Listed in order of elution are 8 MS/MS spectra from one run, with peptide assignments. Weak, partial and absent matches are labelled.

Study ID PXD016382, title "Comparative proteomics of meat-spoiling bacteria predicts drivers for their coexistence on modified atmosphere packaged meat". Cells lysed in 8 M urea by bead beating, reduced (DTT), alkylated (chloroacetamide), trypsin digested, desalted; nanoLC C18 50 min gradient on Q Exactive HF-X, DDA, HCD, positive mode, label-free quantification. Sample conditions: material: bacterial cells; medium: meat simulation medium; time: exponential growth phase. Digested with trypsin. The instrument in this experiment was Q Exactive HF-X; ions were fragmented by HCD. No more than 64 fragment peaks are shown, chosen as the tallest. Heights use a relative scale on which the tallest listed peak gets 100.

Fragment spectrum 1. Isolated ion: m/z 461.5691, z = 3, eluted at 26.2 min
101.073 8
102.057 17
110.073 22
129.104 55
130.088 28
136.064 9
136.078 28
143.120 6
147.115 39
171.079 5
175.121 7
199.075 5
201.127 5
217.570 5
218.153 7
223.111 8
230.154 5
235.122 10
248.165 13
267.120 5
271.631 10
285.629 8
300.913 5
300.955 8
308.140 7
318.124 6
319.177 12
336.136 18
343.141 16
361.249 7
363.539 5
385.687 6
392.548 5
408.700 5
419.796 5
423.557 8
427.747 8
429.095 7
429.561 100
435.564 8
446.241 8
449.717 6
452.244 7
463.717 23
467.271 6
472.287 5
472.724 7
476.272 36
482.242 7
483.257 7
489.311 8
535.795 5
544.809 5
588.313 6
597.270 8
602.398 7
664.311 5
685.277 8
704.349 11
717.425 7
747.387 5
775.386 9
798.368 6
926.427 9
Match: no reliable match

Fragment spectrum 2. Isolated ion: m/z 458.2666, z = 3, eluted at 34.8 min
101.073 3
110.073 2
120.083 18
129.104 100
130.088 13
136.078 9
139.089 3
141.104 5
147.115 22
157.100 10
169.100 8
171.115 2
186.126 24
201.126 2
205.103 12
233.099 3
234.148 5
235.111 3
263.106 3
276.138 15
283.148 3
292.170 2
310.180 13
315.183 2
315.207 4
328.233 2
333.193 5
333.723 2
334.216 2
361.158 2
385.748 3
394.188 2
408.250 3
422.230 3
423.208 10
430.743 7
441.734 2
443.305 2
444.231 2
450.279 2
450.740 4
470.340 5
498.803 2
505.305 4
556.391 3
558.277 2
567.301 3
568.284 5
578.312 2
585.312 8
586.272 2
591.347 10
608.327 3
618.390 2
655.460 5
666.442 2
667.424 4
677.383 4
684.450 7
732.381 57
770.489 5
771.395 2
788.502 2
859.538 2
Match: unknown

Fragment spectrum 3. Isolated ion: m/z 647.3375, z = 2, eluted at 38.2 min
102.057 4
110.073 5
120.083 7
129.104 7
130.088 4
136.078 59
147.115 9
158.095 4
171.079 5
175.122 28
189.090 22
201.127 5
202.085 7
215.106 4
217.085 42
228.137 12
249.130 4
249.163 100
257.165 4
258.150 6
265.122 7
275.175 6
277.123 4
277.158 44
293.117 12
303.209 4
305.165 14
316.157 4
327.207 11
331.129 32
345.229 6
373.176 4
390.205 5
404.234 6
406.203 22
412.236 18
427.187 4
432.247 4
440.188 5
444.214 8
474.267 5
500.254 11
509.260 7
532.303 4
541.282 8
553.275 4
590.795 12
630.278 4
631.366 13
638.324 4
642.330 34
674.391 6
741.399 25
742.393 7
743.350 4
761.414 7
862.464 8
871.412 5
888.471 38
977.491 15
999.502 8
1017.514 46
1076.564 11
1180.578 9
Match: LYEFVTEHQK
Est. probability: 99%
Chemical formula: C60H88N14O18
Theoretical neutral mass: 1292.6401 Da
Precursor error: +15.7 ppm
Ions assigned:
102.057 4 E immonium
110.073 5 H immonium
120.083 7 F immonium
129.104 7 y1-H2O
130.088 4 y1-NH3
136.078 59 Y immonium
147.115 9 y1
158.095 4 n/a
171.079 5 n/a
175.122 28 n/a
189.090 22 n/a
201.127 5 VT internal
202.085 7 n/a
215.106 4 n/a
217.085 42 n/a
228.137 12 n/a
249.130 4 n/a
249.163 100 a2
257.165 4 y2-H2O
258.150 6 y2-NH3
265.122 7 YE-CO internal
275.175 6 y2
277.123 4 EF internal
277.158 44 b2
293.117 12 YE internal
303.209 4 n/a
305.165 14 n/a
316.157 4 n/a
327.207 11 n/a
331.129 32 n/a
345.229 6 n/a
373.176 4 n/a
390.205 5 n/a
404.234 6 n/a
406.203 22 b3
412.236 18 y3
427.187 4 n/a
432.247 4 n/a
440.188 5 YEF internal
444.214 8 n/a
474.267 5 n/a
500.254 11 y8-H2O 2+
509.260 7 y8 2+
532.303 4 n/a
541.282 8 y4
553.275 4 b4
590.795 12 y9 2+
630.278 4 n/a
631.366 13 n/a
638.324 4 n/a
642.330 34 y5
674.391 6 n/a
741.399 25 y6
742.393 7 n/a
743.350 4 n/a
761.414 7 n/a
862.464 8 n/a
871.412 5 n/a
888.471 38 y7
977.491 15 n/a
999.502 8 y8-H2O
1017.514 46 y8
1076.564 11 n/a
1180.578 9 y9
Probable second peptide in the scan: SEVDTSIEEGVK/2 at m/z 646.82, with b2 217.085, y3 303.209, b3 316.157, y7 761.414, y8 862.464, y9 977.491, y10 1076.564

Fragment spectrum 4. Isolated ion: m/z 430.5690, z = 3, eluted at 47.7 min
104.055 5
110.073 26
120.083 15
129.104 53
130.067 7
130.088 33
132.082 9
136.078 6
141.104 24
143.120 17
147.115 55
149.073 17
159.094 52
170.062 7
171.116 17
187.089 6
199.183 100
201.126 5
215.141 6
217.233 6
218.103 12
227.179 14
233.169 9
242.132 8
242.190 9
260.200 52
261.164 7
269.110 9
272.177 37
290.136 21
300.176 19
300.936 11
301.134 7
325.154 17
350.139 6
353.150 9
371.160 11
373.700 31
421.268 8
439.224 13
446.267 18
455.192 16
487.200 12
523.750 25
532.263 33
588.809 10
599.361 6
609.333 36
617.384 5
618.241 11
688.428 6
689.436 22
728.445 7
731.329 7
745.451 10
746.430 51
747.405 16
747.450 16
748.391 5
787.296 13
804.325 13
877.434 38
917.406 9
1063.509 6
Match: IIWMHYGELK
Est. probability: 99%
Chemical formula: C62H92N14O14S
Theoretical neutral mass: 1288.6638 Da
Precursor error: +16.5 ppm
Ions assigned:
104.055 5 M immonium
110.073 26 H immonium
120.083 15 n/a
129.104 53 y1-H2O
130.067 7 n/a
130.088 33 y1-NH3
132.082 9 n/a
136.078 6 Y immonium
141.104 24 n/a
143.120 17 n/a
147.115 55 y1
149.073 17 n/a
159.094 52 W immonium
170.062 7 n/a
171.116 17 n/a
187.089 6 n/a
199.183 100 a2
201.126 5 n/a
215.141 6 n/a
217.233 6 n/a
218.103 12 n/a
227.179 14 b2
233.169 9 n/a
242.132 8 n/a
242.190 9 y2-H2O
260.200 52 y2
261.164 7 n/a
269.110 9 MH internal
272.177 37 IW-CO internal
290.136 21 n/a
300.176 19 IW internal
300.936 11 n/a
301.134 7 HY internal
325.154 17 n/a
350.139 6 YGE internal
353.150 9 n/a
371.160 11 n/a
373.700 31 y6 2+
421.268 8 n/a
439.224 13 y7 2+
446.267 18 y4
455.192 16 WMH internal
487.200 12 HYGE internal
523.750 25 y8-NH3 2+
532.263 33 y8 2+
588.809 10 y9 2+
599.361 6 n/a
609.333 36 y5
617.384 5 n/a
618.241 11 n/a
688.428 6 n/a
689.436 22 n/a
728.445 7 n/a
731.329 7 n/a
745.451 10 n/a
746.430 51 n/a
747.405 16 n/a
747.450 16 n/a
748.391 5 n/a
787.296 13 n/a
804.325 13 n/a
877.434 38 y7
917.406 9 n/a
1063.509 6 y8

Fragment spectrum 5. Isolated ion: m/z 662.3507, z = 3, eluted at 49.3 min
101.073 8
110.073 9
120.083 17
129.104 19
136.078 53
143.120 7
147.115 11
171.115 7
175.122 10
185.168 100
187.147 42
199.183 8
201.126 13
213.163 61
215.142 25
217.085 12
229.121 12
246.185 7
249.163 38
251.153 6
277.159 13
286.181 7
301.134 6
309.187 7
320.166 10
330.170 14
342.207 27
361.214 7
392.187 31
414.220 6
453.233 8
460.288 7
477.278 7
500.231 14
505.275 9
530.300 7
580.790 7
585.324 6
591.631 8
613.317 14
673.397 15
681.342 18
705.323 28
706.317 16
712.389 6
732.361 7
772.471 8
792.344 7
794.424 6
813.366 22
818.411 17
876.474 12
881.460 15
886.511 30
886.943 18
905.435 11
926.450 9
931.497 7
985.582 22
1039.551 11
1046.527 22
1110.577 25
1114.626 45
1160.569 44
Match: IVAQYHIPHISTGDMFR
Est. probability: 90%
Chemical formula: C90H137N25O24S
Theoretical neutral mass: 1983.9989 Da
Precursor error: +15.8 ppm
Ions assigned:
101.073 8 Q immonium
110.073 9 H immonium
120.083 17 F immonium
129.104 19 n/a
136.078 53 Y immonium
143.120 7 n/a
147.115 11 n/a
171.115 7 n/a
175.122 10 y1
185.168 100 a2
187.147 42 n/a
199.183 8 n/a
201.126 13 n/a
213.163 61 b2
215.142 25 n/a
217.085 12 n/a
229.121 12 n/a
246.185 7 n/a
249.163 38 n/a
251.153 6 n/a
277.159 13 n/a
286.181 7 n/a
301.134 6 n/a
309.187 7 n/a
320.166 10 n/a
330.170 14 n/a
342.207 27 n/a
361.214 7 n/a
392.187 31 n/a
414.220 6 YHI internal
453.233 8 y3
460.288 7 n/a
477.278 7 n/a
500.231 14 AQYH internal
505.275 9 n/a
530.300 7 b9 2+
580.790 7 y10 2+
585.324 6 n/a
591.631 8 y15 3+
613.317 14 n/a
673.397 15 n/a
681.342 18 n/a
705.323 28 n/a
706.317 16 n/a
712.389 6 b6
732.361 7 n/a
772.471 8 n/a
792.344 7 n/a
794.424 6 n/a
813.366 22 y7
818.411 17 n/a
876.474 12 n/a
881.460 15 n/a
886.511 30 n/a
886.943 18 y15 2+
905.435 11 n/a
926.450 9 y8
931.497 7 n/a
985.582 22 n/a
1039.551 11 n/a
1046.527 22 n/a
1110.577 25 n/a
1114.626 45 n/a
1160.569 44 y10

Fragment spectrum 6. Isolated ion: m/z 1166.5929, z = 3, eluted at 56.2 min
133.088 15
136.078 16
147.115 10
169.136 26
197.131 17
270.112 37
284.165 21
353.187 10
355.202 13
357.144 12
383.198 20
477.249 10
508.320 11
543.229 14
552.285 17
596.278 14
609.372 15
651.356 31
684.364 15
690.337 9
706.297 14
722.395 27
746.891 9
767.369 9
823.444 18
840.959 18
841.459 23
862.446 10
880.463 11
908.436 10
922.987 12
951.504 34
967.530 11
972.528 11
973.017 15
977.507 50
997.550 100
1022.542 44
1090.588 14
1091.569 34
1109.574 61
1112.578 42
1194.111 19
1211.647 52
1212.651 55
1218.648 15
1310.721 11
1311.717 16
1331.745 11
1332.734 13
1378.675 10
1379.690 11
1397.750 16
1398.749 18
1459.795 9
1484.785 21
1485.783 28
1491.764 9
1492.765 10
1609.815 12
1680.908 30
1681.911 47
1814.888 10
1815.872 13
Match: unidentified

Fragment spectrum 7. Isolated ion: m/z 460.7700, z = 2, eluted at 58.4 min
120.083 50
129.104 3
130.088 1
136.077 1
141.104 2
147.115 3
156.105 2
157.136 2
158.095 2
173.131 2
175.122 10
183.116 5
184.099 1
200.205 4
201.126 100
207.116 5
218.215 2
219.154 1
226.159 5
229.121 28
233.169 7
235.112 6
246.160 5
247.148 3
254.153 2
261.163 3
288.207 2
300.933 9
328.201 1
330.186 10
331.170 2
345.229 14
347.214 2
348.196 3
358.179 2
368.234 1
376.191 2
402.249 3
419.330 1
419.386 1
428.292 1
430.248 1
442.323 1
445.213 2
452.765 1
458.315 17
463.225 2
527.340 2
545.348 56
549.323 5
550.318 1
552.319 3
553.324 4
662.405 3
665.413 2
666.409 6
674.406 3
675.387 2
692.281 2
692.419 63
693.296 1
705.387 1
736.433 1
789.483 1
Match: EVYAIVAR
Est. probability: 85%
Chemical formula: C42H69N11O12
Theoretical neutral mass: 919.5127 Da
Precursor error: +13.8 ppm
Ions assigned:
120.083 50 n/a
129.104 3 n/a
130.088 1 n/a
136.077 1 Y immonium
141.104 2 n/a
147.115 3 n/a
156.105 2 n/a
157.136 2 n/a
158.095 2 y1-NH3
173.131 2 n/a
175.122 10 y1
183.116 5 n/a
184.099 1 n/a
200.205 4 n/a
201.126 100 a2
207.116 5 YA-CO internal
218.215 2 n/a
219.154 1 n/a
226.159 5 n/a
229.121 28 b2
233.169 7 n/a
235.112 6 YA internal
246.160 5 y2
247.148 3 n/a
254.153 2 n/a
261.163 3 n/a
288.207 2 n/a
300.933 9 n/a
328.201 1 y3-NH3
330.186 10 n/a
331.170 2 n/a
345.229 14 y3
347.214 2 n/a
348.196 3 YAI internal
358.179 2 n/a
368.234 1 n/a
376.191 2 n/a
402.249 3 n/a
419.330 1 n/a
419.386 1 n/a
428.292 1 n/a
430.248 1 n/a
442.323 1 n/a
445.213 2 b4-H2O
452.765 1 n/a
458.315 17 y4
463.225 2 b4
527.340 2 n/a
545.348 56 n/a
549.323 5 n/a
550.318 1 n/a
552.319 3 n/a
553.324 4 n/a
662.405 3 n/a
665.413 2 n/a
666.409 6 n/a
674.406 3 n/a
675.387 2 y6-NH3
692.281 2 n/a
692.419 63 y6
693.296 1 n/a
705.387 1 n/a
736.433 1 n/a
789.483 1 n/a

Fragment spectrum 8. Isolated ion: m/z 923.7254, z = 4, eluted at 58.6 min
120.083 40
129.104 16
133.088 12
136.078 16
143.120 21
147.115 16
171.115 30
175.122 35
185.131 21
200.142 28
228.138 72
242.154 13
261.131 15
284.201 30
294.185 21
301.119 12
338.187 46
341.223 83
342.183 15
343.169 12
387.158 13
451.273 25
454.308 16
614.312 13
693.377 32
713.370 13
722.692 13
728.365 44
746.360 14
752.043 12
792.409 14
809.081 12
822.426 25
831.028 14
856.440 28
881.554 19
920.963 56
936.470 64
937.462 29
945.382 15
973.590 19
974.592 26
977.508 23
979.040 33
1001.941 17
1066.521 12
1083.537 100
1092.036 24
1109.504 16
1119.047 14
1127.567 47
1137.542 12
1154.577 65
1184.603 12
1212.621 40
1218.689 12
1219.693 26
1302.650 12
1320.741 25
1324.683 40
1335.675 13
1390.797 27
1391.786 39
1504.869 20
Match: no peptide assigned